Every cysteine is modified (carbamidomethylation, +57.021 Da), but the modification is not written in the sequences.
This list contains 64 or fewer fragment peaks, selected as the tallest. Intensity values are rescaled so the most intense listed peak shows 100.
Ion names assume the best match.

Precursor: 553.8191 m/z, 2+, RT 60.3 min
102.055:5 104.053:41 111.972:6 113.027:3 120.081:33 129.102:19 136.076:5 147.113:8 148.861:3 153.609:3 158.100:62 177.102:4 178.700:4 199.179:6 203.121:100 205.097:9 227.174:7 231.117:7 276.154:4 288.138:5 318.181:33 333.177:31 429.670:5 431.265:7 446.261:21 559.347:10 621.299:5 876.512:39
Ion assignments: 147.113 -> y1; 276.154 -> y2; 333.177 -> y3; 446.261 -> y4; 559.347 -> y5; 876.512 -> y8; 231.117 -> b2; 288.138 -> b3; 129.102 -> y1-H2O; 203.121 -> a2; 177.102 -> internal-GF-CO; 199.179 -> internal-LL-CO; 205.097 -> internal-GF; 227.174 -> internal-LL; 318.181 -> internal-GFL; 431.265 -> internal-GFLL; 102.055 -> imm. E; 104.053 -> imm. M; 120.081 -> imm. F
Interpretation: MVGFLLLGEK, probability 99%
Modifications: none; Formula: C52H87N11O13S; Monoisotopic mass: 1105.6206 Da; Precursor error: +2.8 ppm; Cleavages seen: 7 of 9; Precursor neutral mass: 1105.624 Da; Order taken from the database: M1-V2, F4-L5

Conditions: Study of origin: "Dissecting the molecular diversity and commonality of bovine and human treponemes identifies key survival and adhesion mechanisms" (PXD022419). Sample details: organism: Treponema pedis; material: cell pellet. For digestion, trypsin was used. The spectra were recorded on Q Exactive.